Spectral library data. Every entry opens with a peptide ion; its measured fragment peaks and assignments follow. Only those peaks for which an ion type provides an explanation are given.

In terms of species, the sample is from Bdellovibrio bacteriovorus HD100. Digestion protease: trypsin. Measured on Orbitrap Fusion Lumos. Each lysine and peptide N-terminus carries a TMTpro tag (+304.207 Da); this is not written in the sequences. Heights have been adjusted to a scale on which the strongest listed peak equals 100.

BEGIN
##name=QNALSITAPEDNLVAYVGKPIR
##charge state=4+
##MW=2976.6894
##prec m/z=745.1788
(342.128 12) [internal PED] | (433.272 10) [b_1] | (456.170 14) [internal PEDN]
(547.314 47) [b_2] | (569.254 15) [internal PEDNL] | (604.376 10) [y_8++]
(618.351 75) [b_3] | (625.688 13) [y_14+++] | (653.910 28) [y_9++]
(710.456 10) [y_10++] | (731.434 72) [b_4] | (767.472 16) [y_11++]
(800.454 44) [b_5-H2O] | (818.463 37) [b_5] | (824.987 22) [y_12++]
(874.578 17) [y_5] | (889.510 16) [y_13++] | (938.032 100) [y_14++]
(973.550 15) [y_15++] | (1024.076 9) [y_16++] | (1136.709 16) [y_7]
(1207.741 34) [y_8] | (1306.813 16) [y_9]
END
P(correct): 99%

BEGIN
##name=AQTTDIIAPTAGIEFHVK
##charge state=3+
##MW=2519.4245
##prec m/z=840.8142
(327.165 11) [internal PTAG] | (344.226 16) [y_3++] | (376.250 10) [b_1]
(451.319 50) [y_1] | (504.309 15) [b_2] | (550.387 48) [y_2]
(567.333 7) [y_7++] | (569.293 9) [internal PTAGIE] | (602.852 10) [y_8++]
(605.356 9) [b_3] | (687.446 36) [y_3] | (701.903 27) [y_10++]
(706.405 8) [b_4] | (737.422 10) [y_11++] | (821.431 100) [b_5]
(834.515 20) [y_4] | (934.514 77) [b_6] | (963.555 25) [y_5]
(1047.598 45) [b_7] | (1118.635 61) [b_8] | (1133.656 15) [y_7]
(1204.700 7) [y_8] | (1305.748 8) [y_9] | (1402.800 43) [y_10]
(1473.837 14) [y_11]
END
P(correct): 99%

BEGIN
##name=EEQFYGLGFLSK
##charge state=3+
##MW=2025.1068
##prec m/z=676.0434
(120.081 32) [F immonium] | (136.075 28) [Y immonium] | (228.134 3) [internal GLG]
(305.214 6) [intact tag] | (434.256 10) [b_1] | (451.319 40) [y_1]
(538.351 100) [y_2] | (563.292 12) [b_2] | (651.435 39) [y_3]
(663.362 5) [a_3] | (673.349 3) [b_3-H2O] | (691.357 59) [b_3]
(798.504 9) [y_4] | (810.431 8) [a_4] | (820.414 7) [b_4-H2O]
(838.424 64) [b_4] | (855.523 21) [y_5] | (973.487 3) [a_5]
(1001.487 18) [b_5] | (1025.627 3) [y_7] | (1058.509 60) [b_6]
(1171.596 8) [b_7] | (1228.616 17) [b_8]
END
P(correct): 99%

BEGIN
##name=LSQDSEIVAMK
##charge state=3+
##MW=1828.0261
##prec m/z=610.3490
(305.214 8) [intact tag] | (418.298 25) [b_1] | (451.319 60) [y_1]
(505.331 13) [b_2] | (582.359 50) [y_2] | (633.389 13) [b_3]
(653.396 59) [y_3] | (748.414 36) [b_4] | (752.464 24) [y_4]
(817.438 15) [b_5-H2O] | (835.449 16) [b_5] | (936.490 11) [a_6]
(964.488 100) [b_6] | (1077.573 18) [b_7]
END
P(correct): 99%